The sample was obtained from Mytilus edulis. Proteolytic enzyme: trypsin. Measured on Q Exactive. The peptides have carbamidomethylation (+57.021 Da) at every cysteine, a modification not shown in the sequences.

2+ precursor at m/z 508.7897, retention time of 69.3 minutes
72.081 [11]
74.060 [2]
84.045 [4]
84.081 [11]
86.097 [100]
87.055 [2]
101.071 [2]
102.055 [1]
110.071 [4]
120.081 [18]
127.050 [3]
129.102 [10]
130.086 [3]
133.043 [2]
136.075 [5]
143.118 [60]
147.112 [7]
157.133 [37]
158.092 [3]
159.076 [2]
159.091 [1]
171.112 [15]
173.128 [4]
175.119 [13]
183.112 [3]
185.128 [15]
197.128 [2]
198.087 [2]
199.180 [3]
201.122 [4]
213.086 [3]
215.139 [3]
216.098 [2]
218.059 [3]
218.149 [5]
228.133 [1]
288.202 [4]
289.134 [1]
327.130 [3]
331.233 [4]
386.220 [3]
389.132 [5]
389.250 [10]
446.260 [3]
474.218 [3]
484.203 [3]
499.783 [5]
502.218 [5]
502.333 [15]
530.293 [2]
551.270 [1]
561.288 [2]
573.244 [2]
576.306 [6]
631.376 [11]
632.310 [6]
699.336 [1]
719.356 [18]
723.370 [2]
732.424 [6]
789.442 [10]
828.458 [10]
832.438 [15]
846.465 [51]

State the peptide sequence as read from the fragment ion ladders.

Precursor (2+) at m/z 508.7897: neutral mass 1015.565 Da.

y series from the C-terminal end, starting value H2O + H+ (19.018):
y1 175.119: +156.101 = R
y2 288.202: +113.083 = L/I
y3 389.250: +101.048 = T
y4 502.333: +113.083 = L/I
y5 631.376: +129.043 = E
y6 732.424: +101.048 = T
y7 789.442: +57.018 = G
y8 846.465: +57.023 = G
Whole peptide (MH+) minus the last y ion: 170.11 = a gap that fits A + V, or G + L/I (order open)

b series | from N-terminus | start H+ (1.007):
b2 171.112: +170.105 = a gap that fits A + V, or G + L/I (order open)
b3 228.133: +57.021 = G

Sequence with mass gaps: <gap 170.105>GGTELTLR. L is written for L/I.

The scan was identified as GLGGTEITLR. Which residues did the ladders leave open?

170.105: GL, 170.106 by calculation
Its calculated mass is 1015.566 Da, and the precursor gives 1015.565.

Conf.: 99%
Assigned peaks: 74.060 [T immonium], 84.045 [E-H2O immonium], 86.097 [L/I immonium], 102.055 [E immonium], 143.118 [a2], 158.092 [y1-NH3], 159.076 [GT internal], 171.112 [b2], 175.119 [y1], 197.128 [IT-H2O internal], 198.087 [GGT-H2O internal], 215.139 [IT internal], 216.098 [GGT internal], 228.133 [b3], 288.202 [y2], 386.220 [y7-H2O++], 389.250 [y3], 499.783 [precursor-H2O++], 502.333 [y4], 631.376 [y5], 732.424 [y6], 789.442 [y7], 828.458 [y8-H2O], 846.465 [y8]